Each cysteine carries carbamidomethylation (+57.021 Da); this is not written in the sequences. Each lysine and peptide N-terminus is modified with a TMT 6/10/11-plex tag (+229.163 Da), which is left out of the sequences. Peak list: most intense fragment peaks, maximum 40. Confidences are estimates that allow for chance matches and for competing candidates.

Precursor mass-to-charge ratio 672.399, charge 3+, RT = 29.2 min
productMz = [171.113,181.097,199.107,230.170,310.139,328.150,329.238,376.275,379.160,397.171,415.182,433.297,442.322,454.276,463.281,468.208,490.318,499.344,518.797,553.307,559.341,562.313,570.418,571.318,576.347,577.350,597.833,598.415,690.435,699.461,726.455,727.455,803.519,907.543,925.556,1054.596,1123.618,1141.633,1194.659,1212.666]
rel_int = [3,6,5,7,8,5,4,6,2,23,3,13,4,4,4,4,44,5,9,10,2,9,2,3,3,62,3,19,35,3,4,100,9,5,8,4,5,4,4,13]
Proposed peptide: VIGVEPTESAILSGGK
Chance of being right: 99%
Modifications: only the fixed ones | Elemental formula: C84[13C]8H157N19[15N]2O28 | Bonds covered: 14 of 15 | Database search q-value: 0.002 | Protein match: Cysteine synthase, chloroplastic/chromoplastic (OASB, P47999) | Residues: 272-287 | Organism: Arabidopsis thaliana | Precursor neutral mass: 2014.175 Da | Residues the ladder does not order: P6-T7
Fragment ions: 171.113 = internal IG, 181.097 = internal PT-H2O, 199.107 = internal PT, 230.170 = whole tag, 310.139 = internal EPT-H2O, 328.150 = internal EPT, 329.238 = b1, 376.275 = y1, 415.182 = internal PTES, 433.297 = y2, 442.322 = b2, 490.318 = y3, 499.344 = b3, 559.341 = y4-H2O, 570.418 = a4, 577.350 = y4, 598.415 = b4, 690.435 = y5, 699.461 = a5, 727.455 = b5, 803.519 = y6, 907.543 = b7-H2O, 925.556 = b7, 1054.596 = b8, 1123.618 = b9-H2O, 1141.633 = b9, 1194.659 = b10-H2O, 1212.666 = b10

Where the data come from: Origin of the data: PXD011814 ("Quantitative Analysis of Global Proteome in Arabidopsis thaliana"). Species sampled: Arabidopsis thaliana. Recorded for this sample: material: seedling. Digestion of the proteins employed trypsin. Run on Q Exactive, fragmented with HCD.